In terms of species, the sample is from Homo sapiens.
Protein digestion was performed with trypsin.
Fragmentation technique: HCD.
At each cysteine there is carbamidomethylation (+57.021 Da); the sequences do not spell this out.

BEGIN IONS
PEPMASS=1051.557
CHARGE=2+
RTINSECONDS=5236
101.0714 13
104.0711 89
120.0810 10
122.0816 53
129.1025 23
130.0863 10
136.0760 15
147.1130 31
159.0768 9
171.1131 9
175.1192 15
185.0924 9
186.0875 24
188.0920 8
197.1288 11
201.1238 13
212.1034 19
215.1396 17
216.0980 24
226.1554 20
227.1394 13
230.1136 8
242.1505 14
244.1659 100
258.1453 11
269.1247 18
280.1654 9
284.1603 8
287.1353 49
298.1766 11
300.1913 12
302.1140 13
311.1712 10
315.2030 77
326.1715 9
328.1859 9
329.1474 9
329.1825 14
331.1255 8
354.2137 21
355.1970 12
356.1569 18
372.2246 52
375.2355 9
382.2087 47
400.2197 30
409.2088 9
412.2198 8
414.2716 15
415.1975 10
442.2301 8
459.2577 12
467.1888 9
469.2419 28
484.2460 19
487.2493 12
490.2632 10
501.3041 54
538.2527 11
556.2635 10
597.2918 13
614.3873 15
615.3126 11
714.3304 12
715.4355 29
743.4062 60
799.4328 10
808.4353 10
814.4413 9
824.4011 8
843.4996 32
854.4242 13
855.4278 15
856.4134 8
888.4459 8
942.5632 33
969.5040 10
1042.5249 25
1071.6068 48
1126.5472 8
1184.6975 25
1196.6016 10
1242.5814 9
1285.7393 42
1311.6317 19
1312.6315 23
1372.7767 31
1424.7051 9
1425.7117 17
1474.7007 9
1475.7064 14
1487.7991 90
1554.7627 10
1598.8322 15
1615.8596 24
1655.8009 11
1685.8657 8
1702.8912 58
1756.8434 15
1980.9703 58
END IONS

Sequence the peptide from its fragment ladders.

Precursor record: m/z 1051.557 | charge 2+ | neutral mass 2101.099 Da.

The y ladder begins at 19.018 (water plus a proton) and is read from the C-terminus:
y1 147.1130: +128.0952 = K
y2 244.1659: +97.0529 = P
y3 315.2030: +71.0371 = A
y4 414.2716: +99.0686 = V
y5 501.3041: +87.0325 = S
y6 614.3873: +113.0832 = L/I
y7 715.4355: +101.0482 = T
y8 843.4996: +128.0641 = Q
y9 942.5632: +99.0636 = V
y10 1071.6068: +129.0436 = E
y11 1184.6975: +113.0907 = L/I
y12 1285.7393: +101.0418 = T
y13 1372.7767: +87.0374 = S
y14 1487.7991: +115.0224 = a mass that would fit D
y15 1615.8596: +128.0605 = Q
y16 1702.8912: +87.0316 = S
Spacing between the final y ion and MH+: 399.22 = residues not identified by this step

With a proton (1.007) as the starting point, the b ladder from the N-terminus reads:
b2 159.0768: +158.0695 = a gap (could be A + S, or G + T, in either order)
b3 230.1136: +71.0368 = A
b4 287.1353: +57.0217 = G
b5 400.2197: +113.0844 = L/I
b6 487.2493: +87.0296 = S
b7 615.3126: +128.0633 = Q

What the steps support is <gap 158.0695>AGLSQ<gap 115.0224>STLEVQTLSVAPK; they leave the rest open. L is written for L/I.

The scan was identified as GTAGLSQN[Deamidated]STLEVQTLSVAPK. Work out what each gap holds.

GT weighs 158.069, for the gap of 158.0695.
N[Deamidated] weighs 115.027, for the gap of 115.0224.
Peptide mass: 2101.090 Da (calculated).

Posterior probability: 99%
Ion assignments: 244.1659 = y2; 1487.7991 = y14; 315.2030 = y3; 1702.8912 = y16; 501.3041 = y5; 372.2246 = a5; 287.1353 = b4; 1071.6068 = y10; 382.2087 = b5-H2O; 1285.7393 = y12; 942.5632 = y9; 843.4996 = y8; 147.1130 = y1; 1372.7767 = y13; 400.2197 = b5; 715.4355 = y7; 469.2419 = b6-H2O; 1184.6975 = y11; 1615.8596 = y15; 216.0980 = int(SQ); 129.1025 = y1-H2O; 226.1554 = y2-H2O; 212.1034 = b3-H2O; 269.1247 = b4-H2O; 215.1396 = int(TL); 1598.8322 = y15-NH3; 414.2716 = y4; 614.3873 = y6; 242.1505 = int(AGL); 329.1825 = int(LSQ); 101.0714 = immonium Q; 227.1394 = y2-NH3; 201.1238 = int(LS); 487.2493 = b6; 355.1970 = int(SVAP); 459.2577 = a6; 300.1913 = int(LSV); 197.1288 = int(TL-H2O); 615.3126 = b7; 298.1766 = y3-NH3; 258.1453 = int(GLS); 799.4328 = y15-H2O 2+; 130.0863 = y1-NH3; 311.1712 = int(LSQ-H2O); 808.4353 = y15 2+; 1242.5814 = b13-NH3; 171.1131 = int(GL); 159.0768 = b2; 230.1136 = b3; 331.1255 = int(SQN[Deamidated]); 1685.8657 = y16-NH3